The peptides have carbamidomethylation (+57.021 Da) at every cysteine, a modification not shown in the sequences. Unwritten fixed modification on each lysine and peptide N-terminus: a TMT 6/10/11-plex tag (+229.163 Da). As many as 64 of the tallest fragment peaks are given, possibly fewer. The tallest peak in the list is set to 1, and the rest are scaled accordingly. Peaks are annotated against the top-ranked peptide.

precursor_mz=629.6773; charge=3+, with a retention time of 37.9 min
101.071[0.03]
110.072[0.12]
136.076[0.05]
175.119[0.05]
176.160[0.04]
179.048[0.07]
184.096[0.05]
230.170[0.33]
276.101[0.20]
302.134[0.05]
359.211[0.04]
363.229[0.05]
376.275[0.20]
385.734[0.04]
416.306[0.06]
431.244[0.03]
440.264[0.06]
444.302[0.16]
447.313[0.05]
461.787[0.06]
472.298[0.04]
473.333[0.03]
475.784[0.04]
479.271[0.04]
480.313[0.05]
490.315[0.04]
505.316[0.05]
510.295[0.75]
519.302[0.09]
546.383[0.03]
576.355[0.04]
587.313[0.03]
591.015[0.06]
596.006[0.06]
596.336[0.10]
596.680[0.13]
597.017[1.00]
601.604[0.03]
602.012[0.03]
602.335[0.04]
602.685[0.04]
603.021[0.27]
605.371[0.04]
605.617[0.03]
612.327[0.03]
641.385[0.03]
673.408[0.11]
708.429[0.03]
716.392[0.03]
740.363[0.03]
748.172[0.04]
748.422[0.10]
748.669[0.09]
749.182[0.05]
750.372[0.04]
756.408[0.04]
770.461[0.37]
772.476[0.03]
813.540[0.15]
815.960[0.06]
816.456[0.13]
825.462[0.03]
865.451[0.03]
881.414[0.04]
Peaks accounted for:
y1 +K: 376.275
y2 +E: 505.316
y3 +A: 576.355
y4 +P: 673.408
y5 +P: 770.461
y5++: 385.734
b1 +E: 359.211
b2 +L: 472.298
b4++ +PR: 363.229
b6++ +PG: 440.264
b7++ +A: 475.784
b4-NH3: 708.429
b8-H3PO4++: 510.295
a2: 444.302
parent-H3PO4+++: 597.017
int(PRPGA): 479.271
tag ion: 230.170
Putative peptide: ELPRPGAS(ph)PPAEK
How sure: secure
Calculated monoisotopic mass: 1886.0069 Da | Precursor error: +1.7 ppm | Protein: GTP cyclohydrolase 1 (Gch1, Q05915) | Species: Mus musculus | Order not shown by the fragments: P3-R4, P5-G6

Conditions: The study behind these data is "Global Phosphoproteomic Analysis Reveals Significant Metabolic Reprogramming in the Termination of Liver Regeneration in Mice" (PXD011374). Species sampled: Mus musculus. Sample details: material: liver; extract: phosphopeptides (IMAC enrichment). Protease for the digest: trypsin. Spectra were recorded on Q Exactive Plus using HCD fragmentation.